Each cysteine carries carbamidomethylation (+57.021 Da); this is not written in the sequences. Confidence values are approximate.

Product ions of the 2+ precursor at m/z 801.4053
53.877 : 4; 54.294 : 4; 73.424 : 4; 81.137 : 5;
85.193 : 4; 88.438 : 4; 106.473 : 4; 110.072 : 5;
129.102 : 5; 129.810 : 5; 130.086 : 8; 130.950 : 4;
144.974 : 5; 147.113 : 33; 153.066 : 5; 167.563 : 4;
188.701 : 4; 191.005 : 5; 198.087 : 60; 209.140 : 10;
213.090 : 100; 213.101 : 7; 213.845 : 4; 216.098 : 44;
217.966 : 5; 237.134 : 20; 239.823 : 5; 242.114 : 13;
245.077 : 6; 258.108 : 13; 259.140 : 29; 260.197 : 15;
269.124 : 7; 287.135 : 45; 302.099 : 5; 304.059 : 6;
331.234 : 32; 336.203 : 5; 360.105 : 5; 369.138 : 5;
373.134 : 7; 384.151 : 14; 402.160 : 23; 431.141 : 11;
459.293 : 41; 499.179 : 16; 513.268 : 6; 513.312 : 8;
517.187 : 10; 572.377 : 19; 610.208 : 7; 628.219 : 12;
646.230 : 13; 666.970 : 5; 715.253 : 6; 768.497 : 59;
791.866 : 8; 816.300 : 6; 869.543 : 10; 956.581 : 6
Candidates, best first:
#1 GSAADDESTPVIQALK: confident
Explained intensity: 67%
Backbone bonds with an ion: 12 of 15
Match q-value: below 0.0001
Source protein: Delta-aminolevulinic acid dehydratase (CNAG_00345, J9VIS9)
Residues the ladder does not order: G1-A3, P10-V11
Marked peaks:
147.113,y1 +K
260.197,y2 +L
331.234,y3 +A
459.293,y4 +Q
572.377,y5 +I
768.497,y7 +PV
869.543,y8 +T
956.581,y9 +S
216.098,b3 +GSA
287.135,b4 +A
402.160,b5 +D
517.187,b6 +D
646.230,b7 +E
129.102,y1-H2O
130.086,y1-NH3
198.087,b3-H2O
269.124,b4-H2O
384.151,b5-H2O
499.179,b6-H2O
628.219,b7-H2O
715.253,b8-H2O
816.300,b9-H2O
259.140,a4
245.077,internal DE
258.108,internal AAD
302.099,internal ADD
360.105,internal DDE
373.134,internal AADD
431.141,internal ADDE

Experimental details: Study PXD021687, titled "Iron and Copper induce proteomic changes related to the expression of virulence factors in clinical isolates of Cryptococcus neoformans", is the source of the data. Taxon: Cryptococcus neoformans VNI. Sample details: strain: clinical isolate 2807 (VNI); material: cytoplasmic protein extract of yeast cells; medium: minimal medium. The proteins underwent trypsin digestion. Instrument for these spectra: Q Exactive HF.